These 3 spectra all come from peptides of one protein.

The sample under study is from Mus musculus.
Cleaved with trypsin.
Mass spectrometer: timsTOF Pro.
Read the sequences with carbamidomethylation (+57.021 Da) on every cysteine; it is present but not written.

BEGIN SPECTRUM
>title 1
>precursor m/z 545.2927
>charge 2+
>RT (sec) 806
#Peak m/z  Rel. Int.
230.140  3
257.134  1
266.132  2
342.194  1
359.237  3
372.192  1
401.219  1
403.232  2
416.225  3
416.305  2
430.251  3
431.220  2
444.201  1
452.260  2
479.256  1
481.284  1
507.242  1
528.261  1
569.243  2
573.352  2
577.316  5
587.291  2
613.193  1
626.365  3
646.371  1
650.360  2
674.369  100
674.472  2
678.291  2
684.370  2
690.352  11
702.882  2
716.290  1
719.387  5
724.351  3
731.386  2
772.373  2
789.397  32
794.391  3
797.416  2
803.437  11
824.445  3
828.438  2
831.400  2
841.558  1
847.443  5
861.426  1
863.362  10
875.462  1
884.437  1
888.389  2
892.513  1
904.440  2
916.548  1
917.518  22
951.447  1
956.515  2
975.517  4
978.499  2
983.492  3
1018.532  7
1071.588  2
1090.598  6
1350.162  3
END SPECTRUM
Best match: ATKDPFAPSR
ID confidence: very high
Not ruled out: none
Peak labels: 430.251: y4, 577.316: y5, 674.369: y6, 789.397: y7, 1018.532: y9, 416.225: b4, 257.134: b5++, 731.386: b7, 828.438: b8, 772.373: y7-NH3

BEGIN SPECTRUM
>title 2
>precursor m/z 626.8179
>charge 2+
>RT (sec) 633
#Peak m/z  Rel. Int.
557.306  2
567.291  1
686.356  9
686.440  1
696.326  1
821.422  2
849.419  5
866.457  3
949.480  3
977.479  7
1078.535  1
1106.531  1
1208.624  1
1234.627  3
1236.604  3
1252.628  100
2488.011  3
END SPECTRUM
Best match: SLRAEEYQEK
ID confidence: very high
Not ruled out: none
Peak labels: 567.291: y4, 696.326: y5, 557.306: b5, 686.356: b6, 849.419: b7, 977.479: b8, 1106.531: b9, 821.422: a7, 949.480: a8, 1078.535: a9, 1252.628: prec

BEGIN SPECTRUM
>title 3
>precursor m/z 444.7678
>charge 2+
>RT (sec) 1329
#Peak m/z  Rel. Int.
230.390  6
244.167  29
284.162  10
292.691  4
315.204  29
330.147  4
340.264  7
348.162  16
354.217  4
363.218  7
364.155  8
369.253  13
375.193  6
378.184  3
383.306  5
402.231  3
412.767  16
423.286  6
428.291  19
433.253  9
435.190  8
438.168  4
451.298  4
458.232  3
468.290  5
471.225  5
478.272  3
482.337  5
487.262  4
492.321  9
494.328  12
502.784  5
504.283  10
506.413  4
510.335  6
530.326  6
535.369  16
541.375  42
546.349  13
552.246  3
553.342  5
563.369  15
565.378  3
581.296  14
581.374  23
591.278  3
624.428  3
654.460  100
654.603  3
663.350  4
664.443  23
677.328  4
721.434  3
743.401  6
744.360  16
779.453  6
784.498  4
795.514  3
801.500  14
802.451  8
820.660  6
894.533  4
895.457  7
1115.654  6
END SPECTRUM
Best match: SM[Oxidation]LLLAPK
ID confidence: very high
Not ruled out: none
Peak labels: 244.167: y2, 315.204: y3, 428.291: y4, 541.375: y5, 654.460: y6, 801.500: y7, 348.162: b3, 284.162: b3-CH4SO, 330.147: b3-H2O, 510.335: b5-CH4SO, 581.374: b6-CH4SO, 412.767: prec-CH4SO++, 340.264: int LLL

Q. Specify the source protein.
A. N-terminal kinase-like protein (Scyl1, Q9EQC5).

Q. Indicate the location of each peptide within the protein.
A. SLRAEEYQEK (340-349), SMLLLAPK (411-418), ATKDPFAPSR (475-484).

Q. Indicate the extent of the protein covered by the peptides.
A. 28 of 806 residues (3%).